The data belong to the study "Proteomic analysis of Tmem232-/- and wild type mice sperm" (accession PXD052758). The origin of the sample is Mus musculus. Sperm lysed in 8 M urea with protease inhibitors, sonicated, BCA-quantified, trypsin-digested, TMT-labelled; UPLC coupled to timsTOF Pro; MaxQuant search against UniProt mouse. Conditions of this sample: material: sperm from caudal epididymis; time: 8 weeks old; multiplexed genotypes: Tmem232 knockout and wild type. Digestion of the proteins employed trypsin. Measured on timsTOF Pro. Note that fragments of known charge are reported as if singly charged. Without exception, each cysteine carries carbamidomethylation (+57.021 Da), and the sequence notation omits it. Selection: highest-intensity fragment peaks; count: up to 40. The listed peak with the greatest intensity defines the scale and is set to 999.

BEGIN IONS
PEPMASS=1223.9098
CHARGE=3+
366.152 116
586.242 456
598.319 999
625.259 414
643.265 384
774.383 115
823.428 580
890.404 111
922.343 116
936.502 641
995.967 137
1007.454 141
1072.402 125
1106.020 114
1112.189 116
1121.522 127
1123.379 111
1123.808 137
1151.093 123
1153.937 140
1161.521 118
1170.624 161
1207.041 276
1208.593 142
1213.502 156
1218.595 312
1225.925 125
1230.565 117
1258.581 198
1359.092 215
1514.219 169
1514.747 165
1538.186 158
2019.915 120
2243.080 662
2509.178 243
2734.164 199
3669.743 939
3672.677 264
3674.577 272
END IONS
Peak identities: 586.242 = b7, 598.319 = y5, 625.259 = b8-18, 643.265 = b8, 823.428 = y7, 890.404 = y16-17^2+, 936.502 = y8, 995.967 = y18^2+, 1007.454 = b12, 1121.522 = y21^2+, 1161.521 = b14, 1170.624 = y10, 1230.565 = a15, 1258.581 = b15, 1514.219 = y30^2+, 2509.178 = y24, 2734.164 = b30
Sequence: TGDSGPAGPP[Oxidation]GPPGPP[Oxidation]GPPGPPSGGYDFSFLPQPPQEK, 20%; alternatively TGDSGPAGPPGPP[Oxidation]GPP[Oxidation]GPPGPPSGGYDFSFLPQPPQEK, 10%